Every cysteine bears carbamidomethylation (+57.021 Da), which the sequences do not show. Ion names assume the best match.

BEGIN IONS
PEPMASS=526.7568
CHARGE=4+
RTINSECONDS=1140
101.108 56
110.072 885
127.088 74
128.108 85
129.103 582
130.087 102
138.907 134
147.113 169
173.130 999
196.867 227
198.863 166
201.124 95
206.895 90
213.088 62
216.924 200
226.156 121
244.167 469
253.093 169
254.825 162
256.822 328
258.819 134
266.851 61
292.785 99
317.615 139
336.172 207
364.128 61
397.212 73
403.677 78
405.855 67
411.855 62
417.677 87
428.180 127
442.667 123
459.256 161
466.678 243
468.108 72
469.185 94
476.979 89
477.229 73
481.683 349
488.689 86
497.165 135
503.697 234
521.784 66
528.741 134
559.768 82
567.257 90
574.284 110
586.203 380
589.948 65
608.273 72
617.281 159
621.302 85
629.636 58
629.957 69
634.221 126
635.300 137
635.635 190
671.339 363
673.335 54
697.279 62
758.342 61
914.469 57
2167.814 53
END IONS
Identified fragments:
  147.113 y1 +K
  244.167 y2 +P
  459.256 y4 +TN
  574.284 y5 +D
  671.339 y6 +P
  336.172 y6++
  914.469 y8 +KD
  521.784 y9++ +K
  635.300 y16+++
  201.124 b2 +SI
  697.279 b6
  417.677 b7++ +H
  129.103 y1-H2O
  130.087 y1-NH3
  226.156 y2-H2O
  173.130 a2
  428.180 int PDTN
  497.165 int HDED
  101.108 immonium K
  110.072 immonium H
  635.635 y16+++ 13C
Best hit: SIHDEDHVEKKDPDTNPK [high]
Mods: none; Calculated monoisotopic mass: 2102.9869 Da; Mass error: +5.3 ppm; Share of listed intensity explained: 49%; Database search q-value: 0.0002; Source protein: Acyl-coenzyme A oxidase (PXP2, Q5AJD6); Protein positions: 7-24; Order not fixed by the main ion series: S1-I2, H3-D6, V8-E9, K11-D12, T15-N16

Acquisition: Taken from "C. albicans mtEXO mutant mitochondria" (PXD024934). Sample organism: Candida albicans. The sample: material: isolated mitochondria; extract: FASP trypsin digest. Digested with trypsin. Data were collected with HCD fragmentation on LTQ Orbitrap Elite.